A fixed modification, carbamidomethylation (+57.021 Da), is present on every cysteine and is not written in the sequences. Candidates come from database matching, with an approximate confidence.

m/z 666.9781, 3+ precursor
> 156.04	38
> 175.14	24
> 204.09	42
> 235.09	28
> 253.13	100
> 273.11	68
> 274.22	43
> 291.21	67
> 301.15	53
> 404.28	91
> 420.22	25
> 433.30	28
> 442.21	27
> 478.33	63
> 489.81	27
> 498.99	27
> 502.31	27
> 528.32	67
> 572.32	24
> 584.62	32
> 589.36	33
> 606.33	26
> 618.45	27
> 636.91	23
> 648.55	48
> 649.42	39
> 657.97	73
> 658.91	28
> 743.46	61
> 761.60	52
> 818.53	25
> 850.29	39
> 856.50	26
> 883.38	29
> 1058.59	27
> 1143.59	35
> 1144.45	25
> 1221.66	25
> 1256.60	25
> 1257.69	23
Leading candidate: HYHDDQSLFIHQPQPH 99%
Mass error: -0.4 ppm; Matched intensity: 55%; Bonds covered: 9 of 15; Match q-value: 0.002; Neutral mass: 1997.912 Da; Cleavage: one end was not made by the enzyme
Matched peaks:
mz,ion
156.04,y1
253.13,y2
478.33,y4
606.33,y5
743.46,y6
856.50,y7
502.31,y8++
850.29,y14++
301.15,b2
883.38,b7
442.21,b7++
498.99,b8++
1143.59,b9
572.32,b9++
1256.60,b10
761.60,b12++
235.09,y2-H2O
589.36,y5-NH3
420.22,b3-H2O
489.81,b8-H2O++
273.11,a2
1144.45,b9 M+1
1257.69,b10 M+1

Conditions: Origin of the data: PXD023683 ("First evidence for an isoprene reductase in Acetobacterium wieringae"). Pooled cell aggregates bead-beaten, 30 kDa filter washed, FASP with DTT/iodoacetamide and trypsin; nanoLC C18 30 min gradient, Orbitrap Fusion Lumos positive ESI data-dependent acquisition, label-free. Recorded for this sample: organism: enrichment culture (Acetobacterium wieringae and Comamonas sp.); material: cells; medium: H2/bicarbonate minimal medium; treatment: isoprene; time: 10 days. Enzyme used for proteolysis: trypsin. Mass spectrometer Orbitrap Fusion Lumos, fragmentation HCD. The fragment scans are low resolution (about ±0.5 m/z).